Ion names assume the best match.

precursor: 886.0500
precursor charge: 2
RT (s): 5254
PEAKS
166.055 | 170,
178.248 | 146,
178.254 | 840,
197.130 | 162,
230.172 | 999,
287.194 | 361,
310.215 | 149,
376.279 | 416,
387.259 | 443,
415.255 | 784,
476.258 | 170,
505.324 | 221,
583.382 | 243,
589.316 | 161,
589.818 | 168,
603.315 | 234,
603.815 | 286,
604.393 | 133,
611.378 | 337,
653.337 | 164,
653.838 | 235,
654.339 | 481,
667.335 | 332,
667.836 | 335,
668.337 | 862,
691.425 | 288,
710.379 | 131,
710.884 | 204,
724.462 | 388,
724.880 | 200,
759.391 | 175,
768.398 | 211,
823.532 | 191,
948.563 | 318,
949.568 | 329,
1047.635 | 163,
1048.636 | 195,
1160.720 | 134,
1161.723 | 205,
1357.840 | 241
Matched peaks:
- 376.279: y1
- 505.324: y2
- 604.393: y3
- 691.425: y4
- 948.563: y7
- 1047.635: y8
- 1160.720: y9
- 287.194: b1
- 415.255: b2
- 611.378: b4
- 724.462: b5
- 823.532: b6
- 387.259: a2
- 583.382: a4
- 310.215: int PVL
- 230.172: cleaved tag
- 949.568: y7 13C
- 1048.636: y8 13C
Ranking: {"(tmt)-GQPVLVGTVSVEK(tmt)": "almost certain, 99%"}
Bond coverage: 9 of 12
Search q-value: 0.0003
Source protein: Protein translocase subunit SecA (secA, Q24MT3)
Order not shown by the fragments: P3-V4, G7-V9

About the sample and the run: Species of origin: Desulfitobacterium hafniense DCB-2. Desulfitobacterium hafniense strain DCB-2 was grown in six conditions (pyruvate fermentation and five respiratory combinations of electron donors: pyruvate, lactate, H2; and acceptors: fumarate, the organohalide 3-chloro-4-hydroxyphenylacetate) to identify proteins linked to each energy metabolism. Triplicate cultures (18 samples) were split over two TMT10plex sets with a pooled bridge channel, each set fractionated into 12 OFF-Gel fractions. Experimental condition: strain: DCB-2; material: cells; extract: OFF-Gel peptide fraction; fraction: 05. The proteins had been digested by trypsin. Peptides were fragmented with HCD and the spectra were recorded on Orbitrap Fusion Lumos.